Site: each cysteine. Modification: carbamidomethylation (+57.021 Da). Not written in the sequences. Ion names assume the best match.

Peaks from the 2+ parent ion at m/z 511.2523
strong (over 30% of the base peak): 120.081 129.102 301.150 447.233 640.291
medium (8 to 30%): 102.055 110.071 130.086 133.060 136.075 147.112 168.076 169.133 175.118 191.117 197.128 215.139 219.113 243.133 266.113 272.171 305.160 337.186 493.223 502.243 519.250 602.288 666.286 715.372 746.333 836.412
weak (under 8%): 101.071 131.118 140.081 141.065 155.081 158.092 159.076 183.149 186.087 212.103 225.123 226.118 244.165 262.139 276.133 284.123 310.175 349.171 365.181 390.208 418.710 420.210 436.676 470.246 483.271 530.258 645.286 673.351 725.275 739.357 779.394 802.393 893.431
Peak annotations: y1 147.112; y2 262.139; y3 349.171; y5 493.223; y6 640.291; y7 739.357; y8 836.412; y8++ 418.710; y9 893.431; b2 186.087; y1-H2O 129.102; y1-NH3 130.086; b2-H2O 168.076; b3-NH3 266.113; b4-NH3 365.181; a1 101.071; a2 158.092; parent-H2O++ 502.243; Imm-F 120.081
Candidate sequences:
  QGPVFGSSDK - 99%
Formula: C44H68N12O16 | Error: +2.4 ppm | Share of listed intensity explained: 35% | Cleavages seen: 8 of 9 | Protein match: Protein ERGIC-53-like (LOC116302416, A0A6P8ILB3) | Location: 120-129 | Measured neutral mass: 1020.490 Da | Order taken from the database: G6-S7

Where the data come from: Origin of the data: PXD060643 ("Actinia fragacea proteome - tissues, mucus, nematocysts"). The specimen is from Actinia fragacea. Sample conditions: material: nematocysts; extract: SDT buffer protein extract, trypsin digest. For digestion, trypsin was used. Tandem mass spectra were obtained on Q Exactive HF.